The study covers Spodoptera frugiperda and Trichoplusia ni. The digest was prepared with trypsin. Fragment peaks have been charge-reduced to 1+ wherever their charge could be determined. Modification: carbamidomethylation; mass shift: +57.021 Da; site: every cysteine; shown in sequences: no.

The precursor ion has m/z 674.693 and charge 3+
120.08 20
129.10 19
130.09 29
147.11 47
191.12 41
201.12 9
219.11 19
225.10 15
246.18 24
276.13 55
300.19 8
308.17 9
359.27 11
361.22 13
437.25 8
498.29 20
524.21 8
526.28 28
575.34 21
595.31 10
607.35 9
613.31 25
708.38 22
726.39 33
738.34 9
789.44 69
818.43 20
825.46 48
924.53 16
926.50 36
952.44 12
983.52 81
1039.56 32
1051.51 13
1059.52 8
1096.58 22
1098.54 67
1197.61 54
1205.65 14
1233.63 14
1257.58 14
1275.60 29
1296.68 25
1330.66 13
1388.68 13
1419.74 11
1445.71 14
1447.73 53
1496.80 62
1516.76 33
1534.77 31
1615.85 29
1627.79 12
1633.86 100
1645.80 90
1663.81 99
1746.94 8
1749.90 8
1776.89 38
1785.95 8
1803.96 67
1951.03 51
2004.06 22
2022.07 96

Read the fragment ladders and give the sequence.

The precursor ion at m/z 674.693 carries charge 3+, so its neutral mass is 2021.057 Da.

y fragments, read from the C-terminus, starting with one water and one proton (19.018):
y1 147.11: +128.09 = K
y2 246.18: +99.07 = V
y3 359.27: +113.09 = L/I
y5 575.34: +216.07 = maybe D + T, or E + S; order not shown
y7 789.44: +214.10 = maybe D + V; order not shown
y8 926.50: +137.06 = H
y9 983.52: +57.02 = G
y10 1098.54: +115.02 = D
y11 1197.61: +99.07 = V
y12 1296.68: +99.07 = V
y14 1496.80: +200.12 = maybe L/I + S, or T + V; order not shown
y15 1633.86: +137.06 = H
y16 1746.94: +113.08 = L/I
y17 1803.96: +57.02 = G
y18 1951.03: +147.07 = F
Intact peptide (MH+) less the final y ion: 71.03 = A

b series, N-terminal residue first, counted from a proton (1.007):
b2 219.11: +218.10 = maybe A + F; order not shown
b3 276.13: +57.02 = G
b5 526.28: +250.15 = maybe H + L/I; order not shown
b6 613.31: +87.03 = S
b7 726.39: +113.08 = L/I
b8 825.46: +99.07 = V
b9 924.53: +99.07 = V
b10 1039.56: +115.03 = D
b11 1096.58: +57.02 = G
b12 1233.63: +137.05 = H
b14 1447.73: +214.10 = maybe D + V; order not shown
b15 1534.77: +87.04 = S
b16 1663.81: +129.04 = E
b17 1776.89: +113.08 = L/I
Gap from the last b ion to MH+ - H2O: 227.16 = maybe K + V; order not shown

From these steps alone: AFGLHSLVVDGH<gap 214.10>SELVK. I and L are not distinguished.

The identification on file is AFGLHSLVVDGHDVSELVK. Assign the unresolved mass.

DV weighs 214.095, for the gap of 214.10.
Calculated mass 2021.058 Da; observed 2021.057 Da.

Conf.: 99%
Labelled peaks: y1 +K = 147.11; y2 +V = 246.18; y3 +L = 359.27; y5 +SE = 575.34; y7 +DV = 789.44; y8 +H = 926.50; y9 +G = 983.52; y10 +D = 1098.54; y11 +V = 1197.61; y12 +V = 1296.68; y14 +SL = 1496.80; y15 +H = 1633.86; y16 +L = 1746.94; y17 +G = 1803.96; y18 +F = 1951.03; b2 +AF = 219.11; b3 +G = 276.13; b5 +LH = 526.28; b6 +S = 613.31; b7 +L = 726.39; b8 +V = 825.46; b9 +V = 924.53; b10 +D = 1039.56; b11 +G = 1096.58; b12 +H = 1233.63; b14 +DV = 1447.73; b15 +S = 1534.77; b16 +E = 1663.81; b17 +L = 1776.89; y1-H2O = 129.10; y1-NH3 = 130.09; y15-H2O = 1615.85; y17-H2O = 1785.95; b7-H2O = 708.38; b13-H2O = 1330.66; b15-H2O = 1516.76; b16-H2O = 1645.80; a2 = 191.12; a5 = 498.29; a12 = 1205.65; a14 = 1419.74; prec = 2022.07; int SL = 201.12; int HS = 225.10; int SLV = 300.19; int GLH = 308.17; int HSLV = 437.25; imm F = 120.08